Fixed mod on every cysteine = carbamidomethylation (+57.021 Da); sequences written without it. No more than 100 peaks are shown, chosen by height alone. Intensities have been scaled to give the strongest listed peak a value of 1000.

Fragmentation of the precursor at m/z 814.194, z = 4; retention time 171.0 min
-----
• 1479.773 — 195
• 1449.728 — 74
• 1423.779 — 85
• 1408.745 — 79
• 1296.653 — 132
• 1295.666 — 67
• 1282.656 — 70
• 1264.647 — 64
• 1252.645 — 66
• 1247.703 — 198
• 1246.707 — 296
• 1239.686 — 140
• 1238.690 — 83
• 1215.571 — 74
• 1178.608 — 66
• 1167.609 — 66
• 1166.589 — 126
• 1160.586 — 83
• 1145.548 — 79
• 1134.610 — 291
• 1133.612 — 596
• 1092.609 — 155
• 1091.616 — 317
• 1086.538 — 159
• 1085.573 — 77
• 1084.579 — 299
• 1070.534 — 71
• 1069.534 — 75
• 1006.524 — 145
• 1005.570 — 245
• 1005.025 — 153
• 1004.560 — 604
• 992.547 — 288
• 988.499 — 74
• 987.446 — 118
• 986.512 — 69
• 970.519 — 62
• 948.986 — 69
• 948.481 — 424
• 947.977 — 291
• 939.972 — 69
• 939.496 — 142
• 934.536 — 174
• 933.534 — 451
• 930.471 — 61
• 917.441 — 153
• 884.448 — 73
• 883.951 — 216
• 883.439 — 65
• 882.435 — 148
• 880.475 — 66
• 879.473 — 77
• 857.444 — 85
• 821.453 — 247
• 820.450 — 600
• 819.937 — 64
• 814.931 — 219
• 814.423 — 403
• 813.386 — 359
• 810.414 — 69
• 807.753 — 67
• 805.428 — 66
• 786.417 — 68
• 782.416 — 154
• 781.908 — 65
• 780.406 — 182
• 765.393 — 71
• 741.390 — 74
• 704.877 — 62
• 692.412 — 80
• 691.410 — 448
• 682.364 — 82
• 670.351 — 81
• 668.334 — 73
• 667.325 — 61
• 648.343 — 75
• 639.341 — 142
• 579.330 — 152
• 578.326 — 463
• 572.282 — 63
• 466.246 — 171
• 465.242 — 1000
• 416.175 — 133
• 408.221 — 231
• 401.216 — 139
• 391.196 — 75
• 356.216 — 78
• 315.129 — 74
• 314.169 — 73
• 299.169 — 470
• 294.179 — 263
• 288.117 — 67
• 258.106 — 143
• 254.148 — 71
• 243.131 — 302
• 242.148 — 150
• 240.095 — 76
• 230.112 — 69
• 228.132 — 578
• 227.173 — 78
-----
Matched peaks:
- y4, 465.24
- y7, 820.45
- y10, 1133.61
- b2, 228.13
- b3, 299.17
- y5, 578.33
- y8, 933.53
- y6, 691.41
- b18++ 13C, 948.48
- internal-LE, 243.13
- b10, 1084.58
- y11, 1246.71
- y10 13C, 1134.61
- b18++, 947.98
- y2, 294.18
- y7 13C, 821.45
- y3, 408.22
- b17++, 883.95
- y11 13C, 1247.70
- b14, 1479.77
- y8 13C, 934.54
- y4 13C, 466.25
- y5 13C, 579.33
- internal-QL, 242.15
- internal-EQ, 258.11
- internal-TGEQ, 416.18
- y6 13C, 692.41
- b13, 1408.75
- internal-LL, 227.17
- internal-LLE, 356.22
- b10 13C, 1085.57
- internal-EQ-H2O, 240.10
- y3-NH3, 391.20
- b12++, 648.34
- internal-GEQ, 315.13
- internal-LEA, 314.17
- b17++ 13C, 884.45
- b18++ 13C2, 948.99
- internal-ATG, 230.11
- b12, 1295.67
- internal-TGE, 288.12
- b15-H2O++, 781.91
- b13++, 704.88
Proposed peptide: LNAFSTTIHVPNIATGEQLLEALELLGNFK (0.99)
Mods: none; Formula: C148H237N37O45; Matched intensity: 58%; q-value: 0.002; Taxon: Mus musculus; Specificity: one end was not made by the enzyme

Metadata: Species sampled: Mus musculus. Sample conditions: genotype: wild type. Proteolysis: trypsin. Peptides were fragmented with HCD and the spectra were recorded on Q Exactive Plus.